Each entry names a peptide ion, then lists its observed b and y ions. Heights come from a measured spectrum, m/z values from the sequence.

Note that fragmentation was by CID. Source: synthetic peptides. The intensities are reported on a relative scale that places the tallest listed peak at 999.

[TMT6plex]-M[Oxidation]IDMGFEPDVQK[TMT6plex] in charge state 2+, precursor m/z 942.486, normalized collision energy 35
376.2757 250 y(1)
377.2056 370 b(1)
490.2897 40 b(2)
504.3343 150 y(2)
546.3004 10 y(7)++
603.4027 999 y(3)
605.3166 589 b(3)
697.8448 20 y(10)++
718.4297 50 y(4)
736.3571 130 b(4)
754.3868 30 y(11)++
793.3785 100 b(5)
815.4824 949 y(5)
944.5250 20 y(6)
1069.4896 450 b(7)
1091.5934 110 y(7)
1148.6149 250 y(8)
1166.5424 10 b(8)
1279.6554 809 y(9)
1281.5693 599 b(9)
1380.6377 80 b(10)
1394.6824 150 y(10)
1507.7664 110 y(11)
1508.6963 170 b(11)

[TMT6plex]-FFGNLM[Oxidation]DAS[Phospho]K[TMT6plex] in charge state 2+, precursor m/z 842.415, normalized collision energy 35
376.2757 480 y(1)
377.2386 220 b(1)
438.6904 10 y(5)++
495.2325 10 y(6)++
524.3070 130 b(2)
543.2741 110 y(2)
552.2539 10 y(7)++
580.7646 30 y(8)++
581.3285 80 b(3)
614.3112 260 y(3)
695.3714 260 b(4)
729.3381 410 y(4)
808.4555 240 b(5)
876.3735 70 y(5)
955.4909 100 b(6)
989.4576 50 y(6)
1070.5178 999 b(7)
1103.5005 50 y(7)
1141.5549 100 b(8)
1160.5220 70 y(8)
1307.5905 110 y(9)
1308.5533 100 b(9)

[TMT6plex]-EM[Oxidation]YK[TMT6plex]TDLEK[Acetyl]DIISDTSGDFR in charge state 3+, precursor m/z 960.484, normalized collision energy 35
322.1874 310 y(2)
341.6614 20 y(6)++
359.2128 20 b(1)
442.6909 30 y(8)++
494.2358 30 y(4)
513.7883 20 b(4)++
555.7749 30 y(10)++
564.3122 40 b(5)++
581.2678 50 y(5)
613.2884 10 y(11)++
621.8257 340 b(6)++
678.3677 10 b(7)++
682.3155 300 y(6)
698.3412 10 y(12)++
742.8890 190 b(8)++
797.3424 100 y(7)
819.4045 40 y(14)++
827.9418 60 b(9)++
884.3745 320 y(8)
885.4552 789 b(10)++
927.4418 80 y(16)++
941.9973 280 b(11)++
997.4585 150 y(9)
998.5393 430 b(12)++
1026.5695 30 b(4)
1042.0553 60 b(13)++
1099.5687 480 b(14)++
1110.5426 240 y(10)
1127.6171 20 b(5)
1150.0927 70 b(15)++
1187.6024 20 y(18)++
1193.6086 10 b(16)++
1222.1194 30 b(17)++
1225.5696 90 y(11)
1242.6440 30 b(6)
1261.1201 40 y(19)++
1279.6328 999 b(18)++
1353.1670 50 b(19)++
1355.7281 20 b(7)
1395.6750 80 y(12)
1484.7708 20 b(8)
1637.8018 150 y(14)
1654.8762 20 b(9)
1752.8286 10 y(15)

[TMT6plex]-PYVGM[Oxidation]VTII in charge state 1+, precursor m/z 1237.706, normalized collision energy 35
490.2863 110 b(2)
589.3547 240 b(3)
646.3762 130 b(4)
793.4116 190 b(5)
892.4800 440 b(6)
911.4907 50 y(8)
993.5276 460 b(7)
1106.6117 999 b(8)

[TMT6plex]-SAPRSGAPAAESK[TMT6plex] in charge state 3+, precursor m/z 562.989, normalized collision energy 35
317.2022 135 b(1)
321.2003 243 b(4)++
332.1974 27 y(4)++
364.7163 81 b(5)++
376.2757 459 y(1)
388.2393 270 b(2)
393.2270 81 b(6)++
416.2423 486 y(6)++
428.7455 270 b(7)++
463.3078 999 y(2)
477.2719 216 b(8)++
480.2716 54 y(8)++
485.2921 270 b(3)
512.7905 378 b(9)++
523.7876 162 y(9)++
548.3090 594 b(10)++
592.3503 567 y(3)
601.8382 54 y(10)++
612.8303 972 b(11)++
641.3932 54 b(4)
650.3646 324 y(11)++
656.3464 216 b(12)++
663.3875 621 y(4)
685.8831 378 y(12)++
728.4252 27 b(5)
734.4246 324 y(5)
831.4774 594 y(6)
856.4838 108 b(7)
902.5145 54 y(7)
959.5359 54 y(8)
1024.5737 54 b(9)
1046.5680 108 y(9)
1224.6534 81 b(11)

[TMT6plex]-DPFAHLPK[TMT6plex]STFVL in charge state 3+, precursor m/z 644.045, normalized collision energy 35
231.1703 12 y(2)
345.1971 253 b(1)
399.2108 999 b(5)++
442.2499 36 b(2)
455.7528 590 b(6)++
479.2864 12 y(4)
510.8182 96 y(7)++
566.3184 36 y(5)
567.3602 445 y(8)++
589.3184 72 b(3)
635.8896 36 y(9)++
660.3555 481 b(4)
671.4082 24 y(10)++
682.9082 48 b(8)++
776.9481 12 b(10)++
793.4688 313 y(12)++
797.4144 181 b(5)
850.4822 60 b(11)++
900.0164 24 b(12)++
910.4984 84 b(6)
923.5764 12 y(6)
1020.6291 638 y(7)
1133.7131 60 y(8)

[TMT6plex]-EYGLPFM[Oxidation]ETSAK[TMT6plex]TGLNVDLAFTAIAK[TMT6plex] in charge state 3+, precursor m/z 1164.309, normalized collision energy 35
359.2128 80 b(1)
376.2757 150 y(1)
447.3128 190 y(2)
522.2761 110 b(2)
560.3969 140 y(3)
579.2976 260 b(3)
631.4340 140 y(4)
692.3817 659 b(4)
732.4817 190 y(5)
789.4344 30 b(5)
831.9850 20 y(14)++
879.5501 300 y(6)
914.9814 160 b(12)++
936.5028 80 b(6)
950.5872 170 y(7)
965.5052 160 b(13)++
994.0160 90 b(14)++
1010.6140 220 y(15)++
1046.1326 130 y(16)++
1050.5580 240 b(15)++
1063.6713 649 y(8)
1083.5382 40 b(7)
1089.6486 170 y(17)++
1107.5795 420 b(16)++
1140.1724 210 y(18)++
1178.6982 210 y(9)
1212.5808 70 b(8)
1214.6272 839 b(18)++
1271.1692 240 b(19)++
1277.7666 170 y(10)
1306.6877 390 b(20)++
1313.6285 50 b(9)
1351.7456 70 y(21)++
1380.2219 310 b(21)++
1391.8096 240 y(11)
1400.6605 999 b(10)
1430.7458 200 b(22)++
1456.8140 170 y(23)++
1466.2644 90 b(23)++
1471.6976 60 b(11)
1485.3247 120 y(24)++
1504.8937 50 y(12)
1522.8064 320 b(24)++
1558.3250 260 b(25)++
1561.9152 280 y(13)
1566.8564 340 y(25)++
1662.9628 160 y(14)
1828.9556 30 b(12)
1930.0032 10 b(13)

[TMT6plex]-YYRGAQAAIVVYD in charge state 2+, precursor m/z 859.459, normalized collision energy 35
297.1081 20 y(2)
484.7612 10 b(6)++
520.2798 20 b(7)++
555.7983 150 b(8)++
556.2969 90 b(2)
581.8144 10 y(11)++
608.3290 20 y(5)
612.3403 440 b(9)++
661.8746 999 b(10)++
663.3461 50 y(12)++
679.3661 40 y(6)
711.4088 819 b(11)++
712.3979 100 b(3)
750.4033 40 y(7)
769.4194 50 b(4)
792.9404 639 b(12)++
949.4989 10 y(9)
968.5151 30 b(6)
1006.5204 10 y(10)
1039.5522 20 b(7)
1110.5894 70 b(8)
1162.6215 20 y(11)
1223.6735 80 b(9)
1322.7418 70 b(10)
1325.6848 20 y(12)
1421.8103 50 b(11)

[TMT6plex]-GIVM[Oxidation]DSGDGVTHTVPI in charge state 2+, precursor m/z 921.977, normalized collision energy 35
707.8453 130 b(12)++
758.3692 200 b(13)++
761.4065 70 b(5)
807.9034 999 b(14)++
823.4672 20 y(8)
856.4297 40 b(15)++
1020.4869 80 b(8)
1082.5476 20 y(11)
1176.5768 60 b(10)
1277.6245 50 b(11)
1614.7994 20 b(14)

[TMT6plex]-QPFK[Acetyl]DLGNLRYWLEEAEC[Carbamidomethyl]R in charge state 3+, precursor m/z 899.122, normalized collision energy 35
335.1496 120 y(2)
358.2288 180 b(1)
386.7314 20 b(4)++
444.2448 20 b(5)++
453.7029 10 y(7)++
455.2816 10 b(2)
464.1922 20 y(3)
500.7869 20 b(6)++
529.2976 20 b(7)++
535.2293 110 y(4)
546.7426 20 y(8)++
586.3191 30 b(8)++
602.3500 50 b(3)
628.2742 70 y(9)++
642.8611 30 b(9)++
664.2719 130 y(5)
706.3248 50 y(10)++
720.9117 120 b(10)++
762.8668 70 y(11)++
772.4555 80 b(4)
793.3145 100 y(6)
802.4434 90 b(11)++
819.8883 40 y(12)++
848.3990 350 y(13)++
887.4824 340 b(5)
904.9410 230 y(14)++
906.3986 140 y(7)
952.0250 200 b(13)++
962.4545 50 y(15)++
1000.5665 60 b(6)
1016.5463 240 b(14)++
1047.5073 70 y(16)++
1057.5880 30 b(7)
1081.0676 120 b(15)++
1092.4779 130 y(8)
1116.5862 120 b(16)++
1121.0415 20 y(17)++
1169.5679 999 y(18)++
1171.6309 80 b(8)
1181.1074 420 b(17)++
1255.5413 160 y(9)
1261.1228 90 b(18)++
1284.7150 40 b(9)
1440.8160 10 b(10)
1638.7693 40 y(12)

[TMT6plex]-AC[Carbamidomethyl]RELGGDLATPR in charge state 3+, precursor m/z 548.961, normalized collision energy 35
175.1190 98 y(1)
272.1717 118 y(2)
301.2073 98 b(1)
309.1732 176 b(3)++
365.1981 137 y(7)++
373.2194 255 y(3)
393.7089 39 y(8)++
430.2365 118 b(5)++
444.2565 215 y(4)
450.2509 98 y(9)++
458.7473 137 b(6)++
461.2380 98 b(2)
487.2580 157 b(7)++
514.7722 78 y(10)++
544.7714 705 b(8)++
557.3406 999 y(5)
592.8228 20 y(11)++
601.3135 294 b(9)++
617.3391 20 b(3)
636.8320 568 b(10)++
672.3675 98 y(6)
687.3559 666 b(11)++
729.3890 431 y(7)
735.8823 196 b(12)++
746.3817 842 b(4)
786.4105 274 y(8)
859.4658 39 b(5)
899.4945 137 y(9)
1028.5371 59 y(10)

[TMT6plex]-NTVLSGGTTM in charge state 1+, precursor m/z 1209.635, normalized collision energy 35
344.2131 60 b(1)
445.2608 290 b(2)
544.3292 649 b(3)
657.4133 999 b(4)
666.3127 30 y(7)
744.4453 689 b(5)
765.3811 10 y(8)
801.4668 330 b(6)
858.4882 490 b(7)
866.4288 10 y(9)
959.5359 889 b(8)
1060.5836 719 b(9)

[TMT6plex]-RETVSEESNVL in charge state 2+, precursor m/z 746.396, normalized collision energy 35
386.2713 20 b(1)
466.2560 60 b(6)++
515.3139 20 b(2)
530.7772 130 b(7)++
574.2933 30 b(8)++
616.3616 30 b(3)
631.3147 999 b(9)++
680.8489 450 b(10)++
690.3304 40 y(6)
715.4300 90 b(4)
931.5046 30 b(6)
1060.5472 30 b(7)
1147.5792 20 b(8)
1261.6222 60 b(9)